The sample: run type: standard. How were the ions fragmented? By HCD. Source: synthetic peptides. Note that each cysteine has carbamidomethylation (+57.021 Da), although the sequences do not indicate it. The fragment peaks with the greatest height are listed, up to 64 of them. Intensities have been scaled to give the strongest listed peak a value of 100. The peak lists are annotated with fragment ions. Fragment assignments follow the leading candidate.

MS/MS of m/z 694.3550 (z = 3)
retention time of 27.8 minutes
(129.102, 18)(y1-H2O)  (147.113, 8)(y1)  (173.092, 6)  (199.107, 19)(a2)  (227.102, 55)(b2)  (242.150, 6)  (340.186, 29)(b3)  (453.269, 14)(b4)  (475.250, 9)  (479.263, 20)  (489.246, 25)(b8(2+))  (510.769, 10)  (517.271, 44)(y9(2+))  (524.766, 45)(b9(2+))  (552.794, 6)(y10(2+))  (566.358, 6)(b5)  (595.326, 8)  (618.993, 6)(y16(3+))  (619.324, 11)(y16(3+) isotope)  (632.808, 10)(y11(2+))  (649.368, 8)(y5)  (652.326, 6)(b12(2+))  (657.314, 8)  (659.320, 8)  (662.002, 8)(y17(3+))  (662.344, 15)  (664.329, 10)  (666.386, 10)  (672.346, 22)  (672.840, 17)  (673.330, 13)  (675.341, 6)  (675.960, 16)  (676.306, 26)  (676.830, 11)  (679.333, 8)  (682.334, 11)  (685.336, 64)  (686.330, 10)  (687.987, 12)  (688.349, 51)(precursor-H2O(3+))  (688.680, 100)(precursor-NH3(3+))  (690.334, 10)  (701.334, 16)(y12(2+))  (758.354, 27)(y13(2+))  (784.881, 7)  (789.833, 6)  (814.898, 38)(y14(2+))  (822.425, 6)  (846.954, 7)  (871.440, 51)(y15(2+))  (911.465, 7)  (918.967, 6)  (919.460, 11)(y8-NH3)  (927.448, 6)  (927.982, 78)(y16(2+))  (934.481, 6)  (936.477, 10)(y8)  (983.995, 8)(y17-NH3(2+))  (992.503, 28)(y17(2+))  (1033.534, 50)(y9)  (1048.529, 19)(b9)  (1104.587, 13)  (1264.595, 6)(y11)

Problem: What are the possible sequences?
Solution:
1. PEIILNHCAPGTETKCLK, confident, 99%